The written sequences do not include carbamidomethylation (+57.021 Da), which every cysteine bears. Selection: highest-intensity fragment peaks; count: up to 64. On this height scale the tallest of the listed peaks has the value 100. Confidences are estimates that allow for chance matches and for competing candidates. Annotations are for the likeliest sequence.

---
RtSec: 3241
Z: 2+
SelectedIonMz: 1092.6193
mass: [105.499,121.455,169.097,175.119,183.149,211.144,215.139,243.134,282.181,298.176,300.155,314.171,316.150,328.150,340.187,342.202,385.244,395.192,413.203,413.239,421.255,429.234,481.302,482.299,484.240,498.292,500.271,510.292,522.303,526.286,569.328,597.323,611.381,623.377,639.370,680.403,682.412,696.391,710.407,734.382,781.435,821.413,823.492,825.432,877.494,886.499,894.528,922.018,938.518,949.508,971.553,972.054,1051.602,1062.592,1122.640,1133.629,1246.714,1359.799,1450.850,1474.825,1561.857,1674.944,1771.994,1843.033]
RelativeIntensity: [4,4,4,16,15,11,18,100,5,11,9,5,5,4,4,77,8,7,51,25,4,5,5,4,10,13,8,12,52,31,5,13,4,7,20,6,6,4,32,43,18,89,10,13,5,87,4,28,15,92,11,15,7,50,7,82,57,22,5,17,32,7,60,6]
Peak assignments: 175.119: y1 +R, 421.255: y3 +FV, 522.303: y4 +T, 734.382: y6 +PD, 821.413: y7 +S, 949.508: y8 +K, 1062.592: y9 +I, 1133.629: y10 +A, 1246.714: y11 +I, 1359.799: y12 +I, 680.403: y12(2+), 1474.825: y13 +D, 1561.857: y14 +S, 781.435: y14(2+), 1674.944: y15 +I, 1771.994: y16 +P, 886.499: y16(2+), 1843.033: y17 +A, 922.018: y17(2+), 971.553: y18(2+) +V, 243.134: b2 +LE, 342.202: b3 +V, 413.239: b4 +A, 510.292: b5 +P, 623.377: b6 +I, 710.407: b7 +S, 825.432: b8 +D, 938.518: b9 +I, 1051.602: b10 +I, 1122.640: b11 +A, 682.412: b13(2+) +IK, 1450.850: b14 +S, 877.494: y16-H2O(2+), 215.139: a2, 385.244: a4, 482.299: a5, 169.097: int. AP, 183.149: int. PI-CO, 211.144: int. PI, 282.181: int. API, 298.176: int. PIS, 300.155: int. EVA, 316.150: int. ISD, 413.203: int. PISD, 429.234: int. ISDI, 526.286: int. PISDI, 639.370: int. PISDII, 972.054: y18(2+) iso1
First choice: LEVAPISDIIAIKSPDTFVR
Probability correct: 0.99
Modified residues: none; Molecular formula: C100H166N24O30; Calculated monoisotopic mass: 2183.2202 Da; Precursor error: +1.8 ppm; Explained intensity: 93%; Backbone bonds with an ion: 16 of 19; From protein: Electron transfer flavoprotein subunit alpha, mitochondrial (ETFA, P13804); Position in protein: 127-146; Residues whose order the peaks leave open: L1-E2, P15-D16, F18-V19

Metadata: Sample organism: Homo sapiens. Recorded for this sample: material: right atrium biopsy; clinical group: mitral valve regurgitation; fraction: 5. The digest was prepared with trypsin. Run on Q Exactive, fragmented with HCD.